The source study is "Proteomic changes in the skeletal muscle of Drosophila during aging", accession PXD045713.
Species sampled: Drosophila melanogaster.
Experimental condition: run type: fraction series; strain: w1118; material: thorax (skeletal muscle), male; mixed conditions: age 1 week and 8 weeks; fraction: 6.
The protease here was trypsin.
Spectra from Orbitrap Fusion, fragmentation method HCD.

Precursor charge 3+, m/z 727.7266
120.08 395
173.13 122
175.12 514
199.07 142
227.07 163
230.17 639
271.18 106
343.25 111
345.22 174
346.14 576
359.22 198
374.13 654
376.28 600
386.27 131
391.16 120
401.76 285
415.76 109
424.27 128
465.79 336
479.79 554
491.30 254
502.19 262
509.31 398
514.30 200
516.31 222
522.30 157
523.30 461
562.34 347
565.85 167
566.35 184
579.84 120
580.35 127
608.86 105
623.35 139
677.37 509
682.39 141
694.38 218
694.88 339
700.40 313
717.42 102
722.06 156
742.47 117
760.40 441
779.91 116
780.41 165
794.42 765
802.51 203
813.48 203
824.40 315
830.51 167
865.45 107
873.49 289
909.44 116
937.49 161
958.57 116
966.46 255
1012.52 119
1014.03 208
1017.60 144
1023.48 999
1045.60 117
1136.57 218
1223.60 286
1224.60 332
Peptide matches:
1. (tmt)-RFPSLQSLGGDGNTSFLR (confidence 0.99)
Mods: a TMT 6/10/11-plex tag on the N-terminus
Formula: C93[13C]4H154N27[15N]O29
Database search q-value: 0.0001
Organism: Drosophila melanogaster
Order taken from the database: F2-S4, G12-N13, S15-L17
Fragment matches: [(1023.48, "y10"), (794.42, "y7"), (230.17, "whole tag"), (479.79, "b6^2"), (175.12, "y1"), (523.30, "b7^2"), (120.08, "imm(F)"), (694.88, "b11^2+i"), (1224.60, "y12+i"), (700.40, "b4-NH3"), (1223.60, "y12"), (966.46, "y9"), (516.31, "b2-NH3"), (694.38, "b11^2"), (1136.57, "y11"), (802.51, "a5"), (813.48, "b5-NH3"), (514.30, "b7-H2O^2"), (359.22, "b4^2"), (830.51, "b5"), (780.41, "b13^2+i"), (522.30, "y4"), (722.06, "prec-NH3^3"), (1017.60, "a7"), (623.35, "y5"), (386.27, "b1"), (580.35, "b8^2+i"), (579.84, "b8^2"), (1045.60, "b7"), (909.44, "y8"), (779.91, "b13^2"), (958.57, "b6"), (415.76, "b5^2"), (271.18, "y2-NH3"), (717.42, "b4")]